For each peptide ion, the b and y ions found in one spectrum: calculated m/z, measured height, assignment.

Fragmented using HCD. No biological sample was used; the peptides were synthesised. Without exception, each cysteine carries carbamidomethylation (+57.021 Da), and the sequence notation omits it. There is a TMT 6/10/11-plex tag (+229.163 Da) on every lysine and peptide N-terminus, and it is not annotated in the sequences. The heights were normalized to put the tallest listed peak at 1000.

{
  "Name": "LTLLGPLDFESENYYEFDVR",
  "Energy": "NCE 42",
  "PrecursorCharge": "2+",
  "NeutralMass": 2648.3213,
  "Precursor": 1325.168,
  "mzs": [175.1190,274.1874,343.2543,389.2143,444.3019,536.2827,557.3860,665.3253,670.4701,727.4915,828.3887,937.6284,991.4520,1052.6553,1105.4949,1321.5696,1597.6805],
  "intensities": [360,1000,540,30,830,50,480,30,200,140,20,30,20,40,40,20,30],
  "ann": ["y1","y2","b1","y3","b2","y4","b3","y5","b4","b5","y6","b7","y7","b8","y8","y10","y12"]
}

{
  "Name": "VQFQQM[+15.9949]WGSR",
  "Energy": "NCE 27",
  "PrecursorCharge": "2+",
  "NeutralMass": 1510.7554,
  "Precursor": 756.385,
  "mzs": [175.1190,262.1510,319.1725,329.2386,457.2972,505.2518,604.3656,652.2872,732.4242,780.3458,860.4828,908.4043,1007.5182,1055.4728,1183.5312,1193.5975,1250.6189,1337.6510],
  "intensities": [300,50,150,1000,450,220,200,50,290,60,260,70,140,100,240,50,30,40],
  "ann": ["y1","y2","y3","b1","b2","y4","b3","y5","b4","y6","b5","y7","b6","y8","y9","b7","b8","b9"]
}

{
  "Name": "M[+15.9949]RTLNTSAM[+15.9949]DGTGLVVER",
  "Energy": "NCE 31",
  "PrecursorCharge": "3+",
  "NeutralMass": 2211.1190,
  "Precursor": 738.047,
  "mzs": [175.1190,560.8027,672.4039,691.8339,830.4730,855.9213,905.4554,945.5000,1019.5110,1092.5354],
  "intensities": [500,125,375,500,1000,250,125,375,125,125],
  "ann": ["y1","b8^2","y6","b10^2","y8","b14^2","b15^2","y9","b17^2","y10"]
}

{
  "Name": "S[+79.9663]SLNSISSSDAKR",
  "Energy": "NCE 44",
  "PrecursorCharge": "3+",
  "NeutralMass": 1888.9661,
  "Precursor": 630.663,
  "mzs": [175.1190,266.6920,302.2106,359.7241,397.1686,403.2401,446.7561,484.2006,490.2721,532.3768,546.8141,590.3302,597.2847,603.4139,647.3516,703.8937,711.3276,747.4097,805.4730,892.5049,979.5370,1092.6211,1179.6531],
  "intensities": [1000,50,850,20,120,80,60,50,70,30,20,60,100,310,80,20,90,50,70,70,240,50,60],
  "ann": ["y1","y2^2","y3^2","y4^2","b1","y5^2","y6^2","b2","y7^2","y2","y8^2","y9^2","b3","y3","y10^2","y11^2","b4","y12^2","y5","y6","y7","y8","y9"]
}